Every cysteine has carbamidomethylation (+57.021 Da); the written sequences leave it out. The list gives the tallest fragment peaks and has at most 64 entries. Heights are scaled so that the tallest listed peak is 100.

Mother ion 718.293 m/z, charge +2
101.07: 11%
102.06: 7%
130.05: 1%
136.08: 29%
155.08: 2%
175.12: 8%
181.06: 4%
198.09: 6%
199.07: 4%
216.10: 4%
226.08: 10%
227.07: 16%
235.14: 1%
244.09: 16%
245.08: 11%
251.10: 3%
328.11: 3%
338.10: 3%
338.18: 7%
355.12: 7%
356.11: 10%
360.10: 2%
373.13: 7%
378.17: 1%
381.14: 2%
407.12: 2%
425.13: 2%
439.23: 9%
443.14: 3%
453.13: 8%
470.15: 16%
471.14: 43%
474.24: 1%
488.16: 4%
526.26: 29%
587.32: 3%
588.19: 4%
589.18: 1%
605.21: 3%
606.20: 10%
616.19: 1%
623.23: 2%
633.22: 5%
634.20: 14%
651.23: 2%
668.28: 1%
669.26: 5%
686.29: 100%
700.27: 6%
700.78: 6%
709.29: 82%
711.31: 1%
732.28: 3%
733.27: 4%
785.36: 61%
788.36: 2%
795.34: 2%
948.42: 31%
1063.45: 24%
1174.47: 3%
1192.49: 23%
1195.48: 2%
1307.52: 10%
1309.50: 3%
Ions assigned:
* 175.12 = y1
* 338.18 = y2
* 439.23 = y3
* 526.26 = y4
* 686.29 = y5
* 785.36 = y6
* 948.42 = y7
* 1063.45 = y8
* 1192.49 = y9
* 1307.52 = y10
* 244.09 = b2
* 373.13 = b3
* 488.16 = b4
* 651.23 = b5
* 668.28 = y5-H2O
* 669.26 = y5-NH3
* 226.08 = b2-H2O
* 227.07 = b2-NH3
* 355.12 = b3-H2O
* 356.11 = b3-NH3
* 470.15 = b4-H2O
* 471.14 = b4-NH3
* 633.22 = b5-H2O
* 634.20 = b5-NH3
* 732.28 = b6-H2O
* 733.27 = b6-NH3
* 101.07 = a1
* 216.10 = a2
* 623.23 = a5
* 709.29 = precursor-H2O^2+
* 245.08 = int. DE
* 360.10 = int. DED
* 378.17 = int. DYV
* 102.06 = imm. E
* 136.08 = imm. Y
Possible peptides: {"QDEDYVCSTYR": "99%"}
Monoisotopic mass: 1434.5722 Da
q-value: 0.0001
Source protein: Pyruvate dehydrogenase E1 component subunit alpha (pdhA, P74490)
Residues: 71-81
Taxon: Synechocystis sp.
Neutral mass: 1434.571 Da

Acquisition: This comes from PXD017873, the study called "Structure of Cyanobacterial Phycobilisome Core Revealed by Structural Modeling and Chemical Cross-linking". Sample origin: Synechocystis sp. PCC 6803 substr. GT-S. Sample conditions: treatment: BS3 chemical cross-linking. Proteins were proteolysed with trypsin. Instrument of acquisition: Q Exactive HF.